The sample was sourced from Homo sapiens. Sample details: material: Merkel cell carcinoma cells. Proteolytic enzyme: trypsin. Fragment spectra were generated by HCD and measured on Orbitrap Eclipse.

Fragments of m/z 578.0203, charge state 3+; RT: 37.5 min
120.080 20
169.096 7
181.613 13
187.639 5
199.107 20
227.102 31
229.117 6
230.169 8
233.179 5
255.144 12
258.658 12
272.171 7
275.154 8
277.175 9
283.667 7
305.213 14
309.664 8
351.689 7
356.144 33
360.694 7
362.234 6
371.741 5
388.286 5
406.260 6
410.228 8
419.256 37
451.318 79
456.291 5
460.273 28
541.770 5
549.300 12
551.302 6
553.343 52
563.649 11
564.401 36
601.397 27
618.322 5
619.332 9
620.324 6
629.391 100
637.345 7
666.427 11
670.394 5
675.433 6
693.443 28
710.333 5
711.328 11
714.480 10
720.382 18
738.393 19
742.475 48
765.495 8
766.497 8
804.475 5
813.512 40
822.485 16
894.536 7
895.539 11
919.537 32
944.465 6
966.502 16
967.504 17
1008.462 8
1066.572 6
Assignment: (tmtpro)-GGPILAPEEIK(tmtpro)
Probability correct: 0.99
Formula: C67[13C]14H136N14[15N]4O22
Theoretical neutral mass: 1731.0428 Da
Share of listed intensity explained: 58%
Bond coverage: 9 of 10
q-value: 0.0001
Protein: Protein ECT2 (ECT2, Q9H8V3)
Protein positions: 489-499
Neutral mass: 1731.039 Da
Residues whose order the peaks leave open: P3-I4
Fragment assignments:
451.318,y1
564.401,y2
693.443,y3
822.485,y4
919.537,y5
460.273,y5(2+)
362.234,b1
419.256,b2
629.391,b4
742.475,b5
813.512,b6
675.433,y3-H2O
804.475,y4-H2O
601.397,a4
714.480,a5
169.096,internal AP
199.107,internal PE-CO
227.102,internal PE
356.144,internal PEE
305.213,whole tag
Looks chimeric with: (tmtpro)-TSGSTVEVIPALPR (3+, m/z 577.67): y2 272.171, y4 456.291, y5 553.343, b4 637.345, y6 666.427, b5 738.393, y7 765.495, y8 894.536, b7 966.502